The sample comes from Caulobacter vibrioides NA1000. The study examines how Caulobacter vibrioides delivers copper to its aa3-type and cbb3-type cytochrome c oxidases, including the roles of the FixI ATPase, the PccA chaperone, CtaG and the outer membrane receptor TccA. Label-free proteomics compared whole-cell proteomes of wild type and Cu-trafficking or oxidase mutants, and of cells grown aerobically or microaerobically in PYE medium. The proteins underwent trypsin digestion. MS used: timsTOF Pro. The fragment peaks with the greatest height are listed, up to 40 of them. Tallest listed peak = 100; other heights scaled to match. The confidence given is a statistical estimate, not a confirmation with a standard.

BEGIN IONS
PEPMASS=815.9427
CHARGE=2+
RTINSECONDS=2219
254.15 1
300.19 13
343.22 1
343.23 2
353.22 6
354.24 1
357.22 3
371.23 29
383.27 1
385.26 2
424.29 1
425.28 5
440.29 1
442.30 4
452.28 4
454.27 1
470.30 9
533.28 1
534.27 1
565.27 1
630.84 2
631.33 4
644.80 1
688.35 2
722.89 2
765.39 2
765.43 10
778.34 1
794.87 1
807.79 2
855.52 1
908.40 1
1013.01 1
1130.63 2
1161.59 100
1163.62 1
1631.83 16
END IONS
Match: SVLAVPPSDPAPDLPR
Confidence: good, 90%
Close rivals: none
Elemental formula: C73H119N19O23
Precursor error: -1.1 ppm
Explained intensity: 78%
Bond coverage: 6 of 15
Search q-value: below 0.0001
Protein match: 6-phosphogluconolactonase (pgl, Q9A6N1)
Residues: 163-178
Precursor neutral mass: 1629.871 Da
Order not fixed by the main ion series: S1-V2, P6-D9, P10-D13, L14-R16
Peaks accounted for: 300.19: b3, 343.23: a4, 353.22: b4-H2O, 371.23: b4, 383.27: internal-VLAV, 385.26: y3, 442.30: a5, 452.28: b5-H2O, 470.30: b5, 630.84: y12++, 722.89: y14++, 765.43: y7, 1161.59: y11